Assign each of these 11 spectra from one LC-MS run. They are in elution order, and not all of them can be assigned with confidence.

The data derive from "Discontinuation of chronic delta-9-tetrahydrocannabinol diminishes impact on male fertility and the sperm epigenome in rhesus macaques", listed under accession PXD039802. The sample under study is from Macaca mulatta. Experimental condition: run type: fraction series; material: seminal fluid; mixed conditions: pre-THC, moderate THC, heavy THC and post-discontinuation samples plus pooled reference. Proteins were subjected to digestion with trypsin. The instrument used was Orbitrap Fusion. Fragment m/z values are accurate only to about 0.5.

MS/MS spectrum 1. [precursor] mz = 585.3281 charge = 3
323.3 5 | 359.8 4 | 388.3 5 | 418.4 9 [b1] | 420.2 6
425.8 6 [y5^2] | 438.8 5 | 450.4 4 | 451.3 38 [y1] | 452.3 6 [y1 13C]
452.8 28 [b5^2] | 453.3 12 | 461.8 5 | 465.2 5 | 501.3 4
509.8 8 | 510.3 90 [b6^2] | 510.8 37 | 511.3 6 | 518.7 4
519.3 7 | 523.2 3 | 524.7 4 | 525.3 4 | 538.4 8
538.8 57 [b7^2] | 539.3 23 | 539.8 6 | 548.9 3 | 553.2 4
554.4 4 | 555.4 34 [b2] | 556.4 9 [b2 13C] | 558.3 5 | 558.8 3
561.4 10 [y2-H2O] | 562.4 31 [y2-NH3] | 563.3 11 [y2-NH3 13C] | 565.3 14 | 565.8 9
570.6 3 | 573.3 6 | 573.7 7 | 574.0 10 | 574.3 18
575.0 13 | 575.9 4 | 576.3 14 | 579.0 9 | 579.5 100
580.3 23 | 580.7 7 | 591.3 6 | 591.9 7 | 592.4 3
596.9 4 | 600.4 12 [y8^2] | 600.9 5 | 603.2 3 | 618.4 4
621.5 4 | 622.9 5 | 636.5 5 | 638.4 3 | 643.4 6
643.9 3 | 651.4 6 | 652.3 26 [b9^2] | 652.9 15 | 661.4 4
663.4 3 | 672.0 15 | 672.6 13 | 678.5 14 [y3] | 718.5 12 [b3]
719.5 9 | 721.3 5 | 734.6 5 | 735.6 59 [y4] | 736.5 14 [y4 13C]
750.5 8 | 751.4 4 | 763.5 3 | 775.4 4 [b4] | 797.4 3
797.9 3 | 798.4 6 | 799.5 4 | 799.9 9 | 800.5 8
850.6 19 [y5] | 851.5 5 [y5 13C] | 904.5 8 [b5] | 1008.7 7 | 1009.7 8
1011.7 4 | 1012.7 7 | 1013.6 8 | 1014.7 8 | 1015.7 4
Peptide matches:
1. (+304.21)-LHYGEN(+0.98)GVQK(+304.21) [98%]
Theoretical neutral mass: 1752.9656 Da; Precursor error: -1.8 ppm; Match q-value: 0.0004; Order not fixed by the main ion series: V8-Q9

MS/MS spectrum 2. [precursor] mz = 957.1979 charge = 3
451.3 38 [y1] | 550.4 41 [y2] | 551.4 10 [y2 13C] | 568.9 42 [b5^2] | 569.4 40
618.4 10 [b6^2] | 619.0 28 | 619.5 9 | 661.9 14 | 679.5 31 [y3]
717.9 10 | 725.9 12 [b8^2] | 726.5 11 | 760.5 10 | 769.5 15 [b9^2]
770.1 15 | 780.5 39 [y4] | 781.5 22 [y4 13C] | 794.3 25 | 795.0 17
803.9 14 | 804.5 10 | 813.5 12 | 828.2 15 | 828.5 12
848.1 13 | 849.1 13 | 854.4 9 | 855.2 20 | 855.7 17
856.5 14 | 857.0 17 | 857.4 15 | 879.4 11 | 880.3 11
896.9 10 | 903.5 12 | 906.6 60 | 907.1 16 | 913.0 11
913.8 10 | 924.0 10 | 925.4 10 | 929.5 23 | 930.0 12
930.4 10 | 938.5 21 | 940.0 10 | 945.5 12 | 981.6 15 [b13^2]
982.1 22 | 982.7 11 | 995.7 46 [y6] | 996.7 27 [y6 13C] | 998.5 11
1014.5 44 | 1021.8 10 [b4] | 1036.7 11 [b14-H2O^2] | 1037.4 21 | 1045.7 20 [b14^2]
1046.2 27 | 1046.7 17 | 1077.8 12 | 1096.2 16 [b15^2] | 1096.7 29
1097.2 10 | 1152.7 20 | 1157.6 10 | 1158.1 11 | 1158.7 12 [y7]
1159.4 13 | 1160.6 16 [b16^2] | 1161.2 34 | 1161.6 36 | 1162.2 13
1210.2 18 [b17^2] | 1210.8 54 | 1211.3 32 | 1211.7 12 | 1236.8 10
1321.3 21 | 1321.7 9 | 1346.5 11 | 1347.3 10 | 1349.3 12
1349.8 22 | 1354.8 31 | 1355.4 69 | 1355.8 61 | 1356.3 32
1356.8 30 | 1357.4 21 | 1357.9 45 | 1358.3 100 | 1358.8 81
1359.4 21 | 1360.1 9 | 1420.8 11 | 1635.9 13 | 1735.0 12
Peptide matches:
1. (+304.21)-GVQK(+304.21)DVSQSSSYSQTEVK(+304.21) [99%]
Theoretical neutral mass: 2868.5651 Da; Precursor error: +2.4 ppm; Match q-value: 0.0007; Order not fixed by the main ion series: G1-K4, S7-Q8

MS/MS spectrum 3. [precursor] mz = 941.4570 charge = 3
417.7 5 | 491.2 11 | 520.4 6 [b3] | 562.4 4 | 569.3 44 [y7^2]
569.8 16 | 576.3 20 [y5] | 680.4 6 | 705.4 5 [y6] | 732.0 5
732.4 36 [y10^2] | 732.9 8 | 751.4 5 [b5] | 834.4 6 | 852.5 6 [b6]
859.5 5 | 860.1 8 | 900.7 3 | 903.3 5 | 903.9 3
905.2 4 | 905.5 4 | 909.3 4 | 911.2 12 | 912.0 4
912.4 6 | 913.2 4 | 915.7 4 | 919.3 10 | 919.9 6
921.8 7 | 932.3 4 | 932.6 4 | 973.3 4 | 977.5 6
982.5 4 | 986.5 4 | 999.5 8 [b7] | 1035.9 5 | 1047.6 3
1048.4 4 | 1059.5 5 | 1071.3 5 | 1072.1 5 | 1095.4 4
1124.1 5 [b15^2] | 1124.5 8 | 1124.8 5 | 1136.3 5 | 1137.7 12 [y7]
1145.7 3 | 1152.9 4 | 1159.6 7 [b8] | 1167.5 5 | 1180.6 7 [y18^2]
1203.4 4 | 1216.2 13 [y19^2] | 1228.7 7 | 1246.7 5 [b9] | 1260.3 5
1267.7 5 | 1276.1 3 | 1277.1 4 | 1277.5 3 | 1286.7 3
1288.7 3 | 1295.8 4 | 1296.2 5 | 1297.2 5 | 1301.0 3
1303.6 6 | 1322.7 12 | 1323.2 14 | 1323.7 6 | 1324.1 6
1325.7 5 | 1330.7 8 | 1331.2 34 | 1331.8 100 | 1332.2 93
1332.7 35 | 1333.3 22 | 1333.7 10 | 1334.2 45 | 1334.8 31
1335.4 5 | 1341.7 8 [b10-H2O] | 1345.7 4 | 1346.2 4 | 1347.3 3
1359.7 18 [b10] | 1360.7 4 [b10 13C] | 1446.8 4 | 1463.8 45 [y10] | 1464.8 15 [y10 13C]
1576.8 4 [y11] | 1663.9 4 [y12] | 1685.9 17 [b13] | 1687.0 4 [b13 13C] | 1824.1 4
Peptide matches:
1. (+304.21)-SAGC(+57.02)ATFC(+57.02)SLPNDK(+304.21)EGSC(+57.02)PR [99%]
Theoretical neutral mass: 2821.3443 Da; Precursor error: +1.7 ppm; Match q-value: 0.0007; Taxon: Macaca mulatta; Order not fixed by the main ion series: C4-A5, P11-D13, G16-R20

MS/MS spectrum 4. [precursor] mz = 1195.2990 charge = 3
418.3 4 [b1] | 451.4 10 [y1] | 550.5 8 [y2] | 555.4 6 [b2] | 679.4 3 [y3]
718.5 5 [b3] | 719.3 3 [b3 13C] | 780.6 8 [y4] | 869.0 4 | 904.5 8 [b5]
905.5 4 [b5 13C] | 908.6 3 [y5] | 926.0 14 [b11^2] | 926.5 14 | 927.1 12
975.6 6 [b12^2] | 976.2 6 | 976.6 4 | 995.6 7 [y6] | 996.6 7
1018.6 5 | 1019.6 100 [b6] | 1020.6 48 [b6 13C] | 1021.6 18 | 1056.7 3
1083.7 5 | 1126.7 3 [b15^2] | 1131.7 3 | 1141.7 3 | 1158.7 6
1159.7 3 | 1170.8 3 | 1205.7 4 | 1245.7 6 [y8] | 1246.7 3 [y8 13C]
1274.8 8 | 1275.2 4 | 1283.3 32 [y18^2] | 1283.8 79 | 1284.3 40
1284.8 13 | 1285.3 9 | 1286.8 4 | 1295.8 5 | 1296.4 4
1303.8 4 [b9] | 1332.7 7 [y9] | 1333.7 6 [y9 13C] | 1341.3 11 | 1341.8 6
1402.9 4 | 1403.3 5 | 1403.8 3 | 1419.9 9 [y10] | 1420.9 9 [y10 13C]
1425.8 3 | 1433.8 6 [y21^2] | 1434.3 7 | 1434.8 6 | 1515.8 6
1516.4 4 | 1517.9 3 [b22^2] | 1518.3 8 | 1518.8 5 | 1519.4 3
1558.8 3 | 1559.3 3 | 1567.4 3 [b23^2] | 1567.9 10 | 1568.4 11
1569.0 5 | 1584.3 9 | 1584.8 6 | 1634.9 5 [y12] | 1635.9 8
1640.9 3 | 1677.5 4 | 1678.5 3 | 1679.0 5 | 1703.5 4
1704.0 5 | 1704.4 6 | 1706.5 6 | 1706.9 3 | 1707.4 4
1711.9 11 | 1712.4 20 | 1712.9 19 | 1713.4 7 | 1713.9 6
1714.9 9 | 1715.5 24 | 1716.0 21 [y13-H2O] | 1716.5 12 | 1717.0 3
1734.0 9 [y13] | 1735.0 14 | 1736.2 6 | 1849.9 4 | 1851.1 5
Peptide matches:
1. (+304.21)-LHYGEN(+0.98)GVQK(+304.21)DVSQSSSYSQTEVK(+304.21) [85%]
2. (+304.21)-LHYGENGVQ(+0.98)K(+304.21)DVSQSSSYSQTEVK(+304.21) [5%]
The site of the modification is ambiguous.
Theoretical neutral mass: 3582.8624 Da; Precursor error: +3.6 ppm; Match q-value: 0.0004; Order not fixed by the main ion series: G4-E5, G7-Q9, K10-D11, S13-Q14, S17-Y18

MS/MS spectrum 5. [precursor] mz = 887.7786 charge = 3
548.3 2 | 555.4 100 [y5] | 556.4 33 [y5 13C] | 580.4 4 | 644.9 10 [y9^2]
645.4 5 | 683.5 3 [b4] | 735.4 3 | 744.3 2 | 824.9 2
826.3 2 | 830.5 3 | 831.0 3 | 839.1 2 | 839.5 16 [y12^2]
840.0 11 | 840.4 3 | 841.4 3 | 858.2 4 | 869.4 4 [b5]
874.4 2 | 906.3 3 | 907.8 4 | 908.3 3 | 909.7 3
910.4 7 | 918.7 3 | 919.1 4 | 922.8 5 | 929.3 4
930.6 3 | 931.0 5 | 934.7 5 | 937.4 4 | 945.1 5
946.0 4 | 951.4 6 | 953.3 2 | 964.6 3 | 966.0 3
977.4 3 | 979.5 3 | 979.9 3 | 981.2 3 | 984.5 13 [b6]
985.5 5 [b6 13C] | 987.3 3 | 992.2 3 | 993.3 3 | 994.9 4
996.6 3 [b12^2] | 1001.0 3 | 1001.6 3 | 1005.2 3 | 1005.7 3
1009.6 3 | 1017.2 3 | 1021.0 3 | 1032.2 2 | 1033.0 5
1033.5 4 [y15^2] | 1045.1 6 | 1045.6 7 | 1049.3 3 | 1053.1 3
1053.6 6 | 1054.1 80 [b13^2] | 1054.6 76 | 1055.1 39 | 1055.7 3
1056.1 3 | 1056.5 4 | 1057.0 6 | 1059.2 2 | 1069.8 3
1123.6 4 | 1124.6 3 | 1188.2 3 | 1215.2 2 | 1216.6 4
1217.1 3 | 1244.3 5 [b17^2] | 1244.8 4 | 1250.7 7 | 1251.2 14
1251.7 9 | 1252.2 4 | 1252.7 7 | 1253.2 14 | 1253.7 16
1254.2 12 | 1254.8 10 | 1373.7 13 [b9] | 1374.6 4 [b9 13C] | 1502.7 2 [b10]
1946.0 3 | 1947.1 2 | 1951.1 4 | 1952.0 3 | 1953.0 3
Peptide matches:
1. (+304.21)-GSFSWDNC(+57.02)DEGK(+304.21)DPAVIR [99%]
Theoretical neutral mass: 2660.3150 Da; Precursor error: -0.4 ppm; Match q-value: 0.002; Order not fixed by the main ion series: G1-F3, N7-D9, G11-K12, P14-I17

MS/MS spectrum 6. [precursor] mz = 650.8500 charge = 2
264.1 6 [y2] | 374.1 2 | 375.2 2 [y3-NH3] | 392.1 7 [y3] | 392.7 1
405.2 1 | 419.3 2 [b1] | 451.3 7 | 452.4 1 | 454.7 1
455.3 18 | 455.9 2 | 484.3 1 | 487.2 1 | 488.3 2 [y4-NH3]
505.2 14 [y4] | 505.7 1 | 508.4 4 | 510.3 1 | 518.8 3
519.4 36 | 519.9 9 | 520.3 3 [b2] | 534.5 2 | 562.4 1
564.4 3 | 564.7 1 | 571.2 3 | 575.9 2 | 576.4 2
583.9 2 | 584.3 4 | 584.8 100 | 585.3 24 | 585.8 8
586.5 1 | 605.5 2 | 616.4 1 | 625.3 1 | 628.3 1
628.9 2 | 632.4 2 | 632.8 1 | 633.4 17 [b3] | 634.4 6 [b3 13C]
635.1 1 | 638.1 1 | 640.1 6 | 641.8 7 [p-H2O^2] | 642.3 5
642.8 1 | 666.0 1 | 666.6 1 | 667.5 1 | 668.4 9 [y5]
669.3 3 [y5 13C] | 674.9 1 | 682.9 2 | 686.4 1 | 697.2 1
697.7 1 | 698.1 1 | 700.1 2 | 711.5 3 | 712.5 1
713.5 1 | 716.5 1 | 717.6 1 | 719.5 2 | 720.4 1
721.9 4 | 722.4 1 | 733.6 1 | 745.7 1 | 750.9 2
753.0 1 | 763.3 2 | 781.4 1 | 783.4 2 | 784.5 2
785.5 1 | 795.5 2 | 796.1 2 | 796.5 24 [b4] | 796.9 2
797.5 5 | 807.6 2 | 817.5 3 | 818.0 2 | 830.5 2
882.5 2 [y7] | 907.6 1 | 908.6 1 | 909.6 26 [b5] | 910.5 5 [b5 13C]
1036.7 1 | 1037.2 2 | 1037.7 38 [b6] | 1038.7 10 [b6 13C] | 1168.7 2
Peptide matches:
1. (+304.21)-NTLYLQMN [99%]
Theoretical neutral mass: 1299.6818 Da; Precursor error: +2.8 ppm; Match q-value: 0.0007; Order not fixed by the main ion series: M7-N8

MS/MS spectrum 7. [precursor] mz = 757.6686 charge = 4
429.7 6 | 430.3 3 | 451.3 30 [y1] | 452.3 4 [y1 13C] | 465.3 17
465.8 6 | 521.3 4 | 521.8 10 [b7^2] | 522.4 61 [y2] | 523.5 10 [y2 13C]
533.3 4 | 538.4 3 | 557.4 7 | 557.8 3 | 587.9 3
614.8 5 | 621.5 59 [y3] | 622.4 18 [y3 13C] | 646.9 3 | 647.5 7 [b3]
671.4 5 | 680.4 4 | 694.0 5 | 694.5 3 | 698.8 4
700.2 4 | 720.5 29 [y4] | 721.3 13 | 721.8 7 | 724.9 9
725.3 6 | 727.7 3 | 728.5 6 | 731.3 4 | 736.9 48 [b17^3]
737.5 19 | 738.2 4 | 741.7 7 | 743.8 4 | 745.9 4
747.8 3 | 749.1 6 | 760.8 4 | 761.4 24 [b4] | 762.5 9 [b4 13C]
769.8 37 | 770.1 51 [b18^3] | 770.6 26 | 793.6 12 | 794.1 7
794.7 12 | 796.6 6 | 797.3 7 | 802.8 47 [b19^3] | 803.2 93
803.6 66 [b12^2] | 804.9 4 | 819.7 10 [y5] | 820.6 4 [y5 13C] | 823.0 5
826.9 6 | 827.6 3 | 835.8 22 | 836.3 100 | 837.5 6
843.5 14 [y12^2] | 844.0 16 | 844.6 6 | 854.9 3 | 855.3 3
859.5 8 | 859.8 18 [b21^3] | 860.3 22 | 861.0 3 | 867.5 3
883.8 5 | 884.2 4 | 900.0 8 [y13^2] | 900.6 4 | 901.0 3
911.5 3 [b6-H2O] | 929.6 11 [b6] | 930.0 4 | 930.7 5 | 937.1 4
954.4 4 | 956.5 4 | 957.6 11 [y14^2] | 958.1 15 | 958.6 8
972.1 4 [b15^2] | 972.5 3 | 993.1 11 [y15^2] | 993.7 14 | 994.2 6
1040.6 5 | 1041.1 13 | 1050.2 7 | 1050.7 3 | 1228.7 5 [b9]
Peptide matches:
1. (+304.21)-NIDNPALADIYTEHAHQVVVAK(+304.21) via the M+1 peak [75%]
2. (+304.21)-NIDNPALADIYTEHAHQ(+0.98)VVVAK(+304.21) [10%]
Either deamidation, or the instrument picked a heavier isotope.

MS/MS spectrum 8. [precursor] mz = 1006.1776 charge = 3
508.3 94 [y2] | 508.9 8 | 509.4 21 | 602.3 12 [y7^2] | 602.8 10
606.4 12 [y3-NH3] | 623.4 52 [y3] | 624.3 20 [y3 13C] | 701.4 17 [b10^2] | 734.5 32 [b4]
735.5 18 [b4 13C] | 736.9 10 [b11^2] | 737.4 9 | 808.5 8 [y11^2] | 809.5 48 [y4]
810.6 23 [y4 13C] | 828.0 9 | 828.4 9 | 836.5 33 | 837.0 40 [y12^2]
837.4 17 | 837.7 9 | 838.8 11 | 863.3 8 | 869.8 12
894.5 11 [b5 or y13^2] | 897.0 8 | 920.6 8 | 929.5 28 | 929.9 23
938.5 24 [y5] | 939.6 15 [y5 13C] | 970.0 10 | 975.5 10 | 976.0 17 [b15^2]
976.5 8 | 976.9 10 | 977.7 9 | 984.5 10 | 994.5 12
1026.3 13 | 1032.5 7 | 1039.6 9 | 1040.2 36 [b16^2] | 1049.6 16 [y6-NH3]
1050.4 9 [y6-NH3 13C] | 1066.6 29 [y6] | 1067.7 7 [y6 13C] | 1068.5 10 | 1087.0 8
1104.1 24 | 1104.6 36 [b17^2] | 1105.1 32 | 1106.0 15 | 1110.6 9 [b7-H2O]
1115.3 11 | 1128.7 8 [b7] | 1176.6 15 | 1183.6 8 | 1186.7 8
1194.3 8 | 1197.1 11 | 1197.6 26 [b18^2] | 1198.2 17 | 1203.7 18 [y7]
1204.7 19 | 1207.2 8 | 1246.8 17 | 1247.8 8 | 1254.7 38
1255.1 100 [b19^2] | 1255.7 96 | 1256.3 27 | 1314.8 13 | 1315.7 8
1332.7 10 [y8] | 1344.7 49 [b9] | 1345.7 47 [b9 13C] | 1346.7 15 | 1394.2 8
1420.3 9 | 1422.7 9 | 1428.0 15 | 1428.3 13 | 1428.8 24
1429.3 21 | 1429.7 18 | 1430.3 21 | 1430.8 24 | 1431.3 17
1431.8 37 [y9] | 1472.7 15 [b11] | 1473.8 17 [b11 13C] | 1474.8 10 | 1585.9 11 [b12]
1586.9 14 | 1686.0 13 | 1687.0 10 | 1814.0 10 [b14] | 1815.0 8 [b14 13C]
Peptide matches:
1. (+304.21)-TQTVC(+57.02)SFTDGALVQ(+0.98)HQEWDGK(+304.21) [60%]
2. (+304.21)-TQTVC(+57.02)SFTDGALVQHQEWDGK(+304.21) via the M+1 peak [25%]
3. (+304.21)-TQTVC(+57.02)SFTDGALVQHQ(+0.98)EWDGK(+304.21) [5%]
Taxon: Macaca mulatta

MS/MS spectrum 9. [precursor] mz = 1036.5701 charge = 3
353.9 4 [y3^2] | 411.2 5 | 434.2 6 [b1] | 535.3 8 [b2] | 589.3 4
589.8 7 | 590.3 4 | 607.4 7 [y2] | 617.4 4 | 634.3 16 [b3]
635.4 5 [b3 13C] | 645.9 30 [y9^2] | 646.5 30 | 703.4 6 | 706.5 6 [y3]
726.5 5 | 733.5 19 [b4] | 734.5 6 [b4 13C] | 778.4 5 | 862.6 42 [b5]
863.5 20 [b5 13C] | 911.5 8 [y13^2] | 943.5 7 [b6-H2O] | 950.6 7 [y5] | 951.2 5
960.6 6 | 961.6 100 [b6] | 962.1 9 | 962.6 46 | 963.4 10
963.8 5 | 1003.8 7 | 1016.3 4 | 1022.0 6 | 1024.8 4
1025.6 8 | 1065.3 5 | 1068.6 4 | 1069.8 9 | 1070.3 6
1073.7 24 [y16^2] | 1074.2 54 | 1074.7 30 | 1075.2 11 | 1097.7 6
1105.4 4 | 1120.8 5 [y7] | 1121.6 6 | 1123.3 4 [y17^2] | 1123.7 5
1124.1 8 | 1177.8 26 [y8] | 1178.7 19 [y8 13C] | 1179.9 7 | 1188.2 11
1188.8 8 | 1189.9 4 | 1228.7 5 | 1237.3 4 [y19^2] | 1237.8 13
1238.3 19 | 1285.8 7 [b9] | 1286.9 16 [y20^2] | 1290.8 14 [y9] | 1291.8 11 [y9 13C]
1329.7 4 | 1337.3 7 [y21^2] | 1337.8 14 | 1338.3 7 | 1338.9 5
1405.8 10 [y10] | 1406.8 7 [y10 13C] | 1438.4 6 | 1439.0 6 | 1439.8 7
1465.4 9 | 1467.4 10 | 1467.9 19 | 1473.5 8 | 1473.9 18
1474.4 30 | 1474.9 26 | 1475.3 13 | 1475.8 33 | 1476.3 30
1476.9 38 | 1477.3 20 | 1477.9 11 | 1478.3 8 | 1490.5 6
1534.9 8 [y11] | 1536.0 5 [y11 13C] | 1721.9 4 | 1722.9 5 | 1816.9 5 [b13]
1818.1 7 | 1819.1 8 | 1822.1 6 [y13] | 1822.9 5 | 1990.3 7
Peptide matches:
1. (+304.21)-ETVVEVPQVTWEDIGGLEDVK(+304.21)R via the M+1 peak [75%]
2. (+304.21)-ETVVEVPQ(+0.98)VTWEDIGGLEDVK(+304.21)R [15%]
Either deamidation, or the instrument picked a heavier isotope.

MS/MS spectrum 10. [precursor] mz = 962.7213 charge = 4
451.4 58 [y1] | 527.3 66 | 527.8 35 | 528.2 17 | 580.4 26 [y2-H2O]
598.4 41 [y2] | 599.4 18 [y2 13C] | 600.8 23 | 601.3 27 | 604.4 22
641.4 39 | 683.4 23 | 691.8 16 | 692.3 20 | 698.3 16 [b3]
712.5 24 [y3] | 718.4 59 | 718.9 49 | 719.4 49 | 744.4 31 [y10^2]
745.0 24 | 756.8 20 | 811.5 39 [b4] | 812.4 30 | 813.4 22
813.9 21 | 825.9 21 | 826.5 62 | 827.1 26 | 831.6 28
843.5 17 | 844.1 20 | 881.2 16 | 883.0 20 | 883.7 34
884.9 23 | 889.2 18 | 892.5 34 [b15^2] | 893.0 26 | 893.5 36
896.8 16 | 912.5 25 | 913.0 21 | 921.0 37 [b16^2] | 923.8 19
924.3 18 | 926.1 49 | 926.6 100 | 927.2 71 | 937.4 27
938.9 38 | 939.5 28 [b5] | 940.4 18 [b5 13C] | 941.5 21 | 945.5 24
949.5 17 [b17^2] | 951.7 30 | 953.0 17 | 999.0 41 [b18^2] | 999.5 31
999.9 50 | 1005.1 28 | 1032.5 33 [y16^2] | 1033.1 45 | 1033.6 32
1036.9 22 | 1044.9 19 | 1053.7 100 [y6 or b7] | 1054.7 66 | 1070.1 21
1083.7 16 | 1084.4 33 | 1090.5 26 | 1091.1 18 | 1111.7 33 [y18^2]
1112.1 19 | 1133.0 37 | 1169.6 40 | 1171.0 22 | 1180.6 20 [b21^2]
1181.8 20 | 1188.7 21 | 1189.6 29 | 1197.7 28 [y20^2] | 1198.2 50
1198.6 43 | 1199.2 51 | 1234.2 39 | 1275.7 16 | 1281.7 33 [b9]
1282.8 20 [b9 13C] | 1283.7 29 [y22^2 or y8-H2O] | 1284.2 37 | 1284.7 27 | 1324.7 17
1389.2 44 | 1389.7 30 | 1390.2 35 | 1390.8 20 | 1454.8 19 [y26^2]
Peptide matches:
1. (+304.21)-DFMIQGGDITAGDGTGGVSIYGETFPDENFK(+304.21) via the M+1 peak [60%]
2. (+304.21)-DFMIQGGDITAGDGTGGVSIYGETFPDEN(+0.98)FK(+304.21) [15%]
3. (+304.21)-DFMIQ(+0.98)GGDITAGDGTGGVSIYGETFPDENFK(+304.21) [5%]

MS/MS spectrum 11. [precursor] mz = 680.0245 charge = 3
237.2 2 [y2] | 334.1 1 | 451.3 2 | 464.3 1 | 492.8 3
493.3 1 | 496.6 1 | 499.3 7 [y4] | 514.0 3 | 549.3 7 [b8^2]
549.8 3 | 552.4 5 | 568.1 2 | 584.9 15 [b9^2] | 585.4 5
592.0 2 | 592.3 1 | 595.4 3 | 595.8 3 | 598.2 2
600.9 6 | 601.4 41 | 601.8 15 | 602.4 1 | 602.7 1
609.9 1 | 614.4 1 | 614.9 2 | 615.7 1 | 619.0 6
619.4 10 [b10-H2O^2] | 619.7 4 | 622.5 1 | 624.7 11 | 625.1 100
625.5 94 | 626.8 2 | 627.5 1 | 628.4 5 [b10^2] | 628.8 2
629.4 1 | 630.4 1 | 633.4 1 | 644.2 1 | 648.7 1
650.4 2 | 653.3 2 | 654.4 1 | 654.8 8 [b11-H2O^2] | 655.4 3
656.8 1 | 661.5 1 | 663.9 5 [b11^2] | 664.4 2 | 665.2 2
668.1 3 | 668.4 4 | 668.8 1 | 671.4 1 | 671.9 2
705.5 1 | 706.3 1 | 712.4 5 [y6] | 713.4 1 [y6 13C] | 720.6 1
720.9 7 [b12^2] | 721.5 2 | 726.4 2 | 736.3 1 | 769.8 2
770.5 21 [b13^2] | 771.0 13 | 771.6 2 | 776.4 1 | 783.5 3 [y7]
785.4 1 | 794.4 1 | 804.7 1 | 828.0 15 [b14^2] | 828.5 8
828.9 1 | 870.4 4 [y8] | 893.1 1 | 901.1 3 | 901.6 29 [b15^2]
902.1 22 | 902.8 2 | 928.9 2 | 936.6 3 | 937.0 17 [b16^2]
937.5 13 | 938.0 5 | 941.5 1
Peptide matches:
1. (+304.21)-GTHVDLGLASANVDFAF [99%]
Theoretical neutral mass: 2037.0492 Da; Precursor error: +1.2 ppm; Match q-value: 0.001; Order not fixed by the main ion series: G1-L8